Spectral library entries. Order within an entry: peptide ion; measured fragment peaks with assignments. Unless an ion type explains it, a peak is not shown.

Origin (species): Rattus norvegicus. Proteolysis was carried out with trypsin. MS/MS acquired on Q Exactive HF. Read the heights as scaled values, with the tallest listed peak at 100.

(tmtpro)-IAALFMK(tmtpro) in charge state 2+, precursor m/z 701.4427
[1401.879,100] [precursor]
[673.457,47] [b_4]
[560.373,46] [b_3]
[418.299,46] [b_1]
[729.429,40] [y_3]
[820.525,37] [b_5]
[984.587,34] [y_6]
[489.336,30] [b_2]
[451.320,28] [y_1]
[582.361,25] [y_2]
[305.215,23] [tag ion]
[390.304,23] [a_1]
[842.513,21] [y_4]
[913.550,18] [y_5]
[951.566,14] [b_6]
[792.531,7] [a_5]
[645.462,6] [a_4]
[120.081,5] [imm(F)]
[532.378,4] [a_3]
[256.166,3] [int AAL]
Chance of being right: 0.99

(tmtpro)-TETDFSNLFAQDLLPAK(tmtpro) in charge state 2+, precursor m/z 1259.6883
[619.410,100] [y_3]
[1212.607,28] [b_8]
[751.379,24] [b_4]
[1099.522,22] [b_7]
[451.320,20] [y_1]
[732.494,16] [y_4]
[1359.676,15] [b_9]
[2518.369,13] [precursor]
[898.448,12] [b_5]
[1673.798,11] [b_12]
[985.480,9] [b_6]
[1430.713,9] [b_10]
[845.578,8] [y_5]
[535.305,6] [b_2]
[1786.882,6] [b_13]
[960.605,6] [y_6]
[1081.511,6] [b_7-H2O]
[1159.701,5] [y_8]
[406.262,5] [b_1]
[1899.967,4] [b_14]
[1184.613,4] [a_8]
[305.214,4] [tag ion]
[636.353,4] [b_3]
[1558.771,3] [b_11]
[1088.664,3] [y_7]
[967.469,3] [b_6-H2O]
[522.357,3] [y_2]
[1306.770,3] [y_9]
[1656.777,3] [b_12-NH3]
[120.081,3] [imm(F)]
[1331.680,3] [a_9]
[1341.656,3] [b_9-H2O]
[1194.592,3] [b_8-H2O]
[870.453,2] [a_5]
[1071.528,2] [a_7]
[462.198,2] [int FAQD]
[315.130,2] [int AQD]
[1413.692,2] [b_10-NH3]
[601.399,2] [y_3-H2O]
[1071.639,2] [y_7-NH3]
[1769.858,1] [b_13-NH3]
[244.093,1] [int QD]
[957.486,1] [a_6]
[507.310,1] [a_2]
[1419.853,1] [y_10]
Chance of being right: 0.99

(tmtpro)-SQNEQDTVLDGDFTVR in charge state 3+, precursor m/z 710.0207
[922.463,100] [y_8]
[763.391,70] [b_4]
[694.352,65] [y_6]
[809.379,62] [y_7]
[634.349,52] [b_3]
[520.305,39] [b_2]
[522.303,35] [y_4]
[1021.532,22] [y_9]
[392.247,21] [b_1]
[1089.513,19] [b_7-H2O]
[175.119,18] [y_1]
[891.449,17] [b_5]
[1006.477,17] [b_6]
[1107.524,16] [b_7]
[735.396,14] [a_4]
[1122.580,14] [y_10]
[1237.607,14] [y_11]
[244.093,10] [int NE]
[746.364,9] [b_4-NH3]
[502.295,9] [b_2-H2O]
[305.214,8] [tag ion]
[226.082,7] [int NE-H2O]
[173.128,7] [int TV-CO]
[617.320,7] [b_3-NH3]
[120.081,6] [imm(F)]
[874.423,6] [b_5-NH3]
[217.082,5] [int DT]
[904.445,5] [y_8-H2O]
[201.123,5] [int TV]
[637.331,4] [y_5]
[606.354,4] [a_3]
[375.235,4] [y_3]
[199.071,4] [int DT-H2O]
[492.310,4] [a_2]
[1219.595,4] [y_11-H2O]
[1090.501,4] [b_7-NH3]
Chance of being right: 0.99